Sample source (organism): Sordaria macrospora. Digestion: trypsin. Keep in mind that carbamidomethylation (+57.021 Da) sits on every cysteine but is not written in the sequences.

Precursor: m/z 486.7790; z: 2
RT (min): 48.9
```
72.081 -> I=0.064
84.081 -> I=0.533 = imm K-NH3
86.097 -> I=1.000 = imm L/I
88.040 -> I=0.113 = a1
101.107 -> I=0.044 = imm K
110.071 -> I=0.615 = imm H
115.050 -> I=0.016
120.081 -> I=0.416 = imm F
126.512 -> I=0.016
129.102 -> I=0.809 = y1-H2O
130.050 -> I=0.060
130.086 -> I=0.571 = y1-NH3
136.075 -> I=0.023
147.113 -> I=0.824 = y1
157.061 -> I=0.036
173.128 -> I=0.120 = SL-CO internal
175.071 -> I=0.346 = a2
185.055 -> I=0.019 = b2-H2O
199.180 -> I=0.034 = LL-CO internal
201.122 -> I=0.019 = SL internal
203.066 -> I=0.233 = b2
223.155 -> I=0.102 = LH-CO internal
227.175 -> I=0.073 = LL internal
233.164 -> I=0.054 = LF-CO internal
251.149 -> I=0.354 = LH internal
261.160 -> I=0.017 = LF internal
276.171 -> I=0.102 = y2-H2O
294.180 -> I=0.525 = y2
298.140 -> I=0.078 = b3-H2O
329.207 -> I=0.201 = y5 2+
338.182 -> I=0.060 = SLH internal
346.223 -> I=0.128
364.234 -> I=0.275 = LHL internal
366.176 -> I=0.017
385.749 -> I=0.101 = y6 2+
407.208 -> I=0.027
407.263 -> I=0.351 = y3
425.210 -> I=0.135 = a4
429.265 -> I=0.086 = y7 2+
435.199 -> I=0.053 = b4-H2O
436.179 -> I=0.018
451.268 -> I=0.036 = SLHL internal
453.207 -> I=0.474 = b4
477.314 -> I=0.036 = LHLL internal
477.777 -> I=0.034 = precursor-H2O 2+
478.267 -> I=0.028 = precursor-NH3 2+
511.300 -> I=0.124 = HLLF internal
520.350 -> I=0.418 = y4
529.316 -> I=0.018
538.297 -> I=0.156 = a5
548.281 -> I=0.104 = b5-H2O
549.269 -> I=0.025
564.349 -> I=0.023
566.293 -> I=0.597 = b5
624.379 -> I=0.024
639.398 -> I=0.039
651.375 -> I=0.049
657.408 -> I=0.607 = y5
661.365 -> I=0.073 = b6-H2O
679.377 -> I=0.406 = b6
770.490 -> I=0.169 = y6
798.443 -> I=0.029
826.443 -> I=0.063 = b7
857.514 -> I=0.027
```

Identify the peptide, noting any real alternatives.
DSLHLLFK
ID confidence: 99%

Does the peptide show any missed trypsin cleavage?
Zero.